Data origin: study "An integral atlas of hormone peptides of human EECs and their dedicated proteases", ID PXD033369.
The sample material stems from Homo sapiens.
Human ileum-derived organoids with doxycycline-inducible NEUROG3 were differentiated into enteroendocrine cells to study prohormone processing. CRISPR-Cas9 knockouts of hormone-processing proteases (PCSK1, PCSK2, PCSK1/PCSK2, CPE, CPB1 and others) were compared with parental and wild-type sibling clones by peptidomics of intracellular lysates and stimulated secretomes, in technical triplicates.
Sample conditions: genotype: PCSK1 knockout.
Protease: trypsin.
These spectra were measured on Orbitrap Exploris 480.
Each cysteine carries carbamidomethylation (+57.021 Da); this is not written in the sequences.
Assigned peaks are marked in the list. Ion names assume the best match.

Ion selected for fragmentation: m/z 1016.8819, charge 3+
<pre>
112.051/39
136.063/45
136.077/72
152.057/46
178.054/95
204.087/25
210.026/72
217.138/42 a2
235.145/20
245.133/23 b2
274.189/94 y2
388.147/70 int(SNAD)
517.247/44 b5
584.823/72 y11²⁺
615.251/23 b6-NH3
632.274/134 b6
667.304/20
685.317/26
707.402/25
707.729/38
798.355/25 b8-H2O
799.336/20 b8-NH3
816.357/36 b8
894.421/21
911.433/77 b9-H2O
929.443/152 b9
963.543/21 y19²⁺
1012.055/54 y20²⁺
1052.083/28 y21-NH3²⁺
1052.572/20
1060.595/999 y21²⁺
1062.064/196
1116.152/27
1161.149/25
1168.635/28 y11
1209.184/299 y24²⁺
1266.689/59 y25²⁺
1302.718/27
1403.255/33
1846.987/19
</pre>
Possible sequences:
1. MISNADPSIPPPPRAPAPAPPGTVTQVDVR	highly likely
Formula: C134H218N38O41S
Calculated monoisotopic mass: 3047.5862 Da
Error: +12.3 ppm
Cleavages seen: 9 of 29
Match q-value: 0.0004
Protein's organism: Homo sapiens
Measured neutral mass: 3047.624 Da